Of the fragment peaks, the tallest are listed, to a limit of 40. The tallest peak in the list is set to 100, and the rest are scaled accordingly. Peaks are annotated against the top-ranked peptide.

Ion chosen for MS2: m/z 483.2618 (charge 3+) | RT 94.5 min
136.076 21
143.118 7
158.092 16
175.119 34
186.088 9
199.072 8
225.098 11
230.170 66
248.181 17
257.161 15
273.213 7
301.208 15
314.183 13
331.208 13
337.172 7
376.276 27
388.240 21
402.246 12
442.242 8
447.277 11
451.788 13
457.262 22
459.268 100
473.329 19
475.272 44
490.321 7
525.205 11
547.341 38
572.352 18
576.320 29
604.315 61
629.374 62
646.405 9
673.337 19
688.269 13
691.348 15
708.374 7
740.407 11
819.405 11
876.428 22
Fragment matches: y5 at 459.268 | cleaved tag at 230.170 | y7 at 629.374 | b4 at 604.315 | b3 at 475.272 | y1 at 175.119 | a4 at 576.320 | b7 at 876.428 | b3-H2O at 457.262 | b2 at 388.240 | b5-H2O at 673.337 | y6 at 572.352 | y1-NH3 at 158.092 | b5 at 691.348 | b1 at 301.208 | y2-NH3 at 257.161 | y3 at 331.208 | y3-NH3 at 314.183 | y4 at 402.246 | y8-NH3 at 740.407 | a3 at 447.277 | b6 at 819.405 | QG internal at 186.088 | y5-NH3 at 442.242 | a1 at 273.213
Matches: {"[TMT6plex]-ASSESQGLGAGVR": "99%"}
Modifications: a TMT 6/10/11-plex tag on the N-terminus
Calculated monoisotopic mass: 1446.7630 Da
Precursor mass error: +0.4 ppm
Intensity explained: 75%
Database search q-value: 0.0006
Observed mass: 1446.764 Da
Residues the ladder does not order: G11-V12

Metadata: Source organism: Homo sapiens. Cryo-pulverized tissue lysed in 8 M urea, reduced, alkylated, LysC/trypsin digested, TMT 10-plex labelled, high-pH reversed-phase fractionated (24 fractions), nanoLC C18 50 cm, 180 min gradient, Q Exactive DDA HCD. Conditions of this sample: material: lung tissue; clinical group: never-smoker lung adenocarcinoma without EGFR or ALK alteration; extract: tryptic peptides, high-pH reversed-phase fraction, global proteome; fraction: 22. The digest was prepared with trypsin. Precursors were fragmented using HCD; instrument: Q Exactive.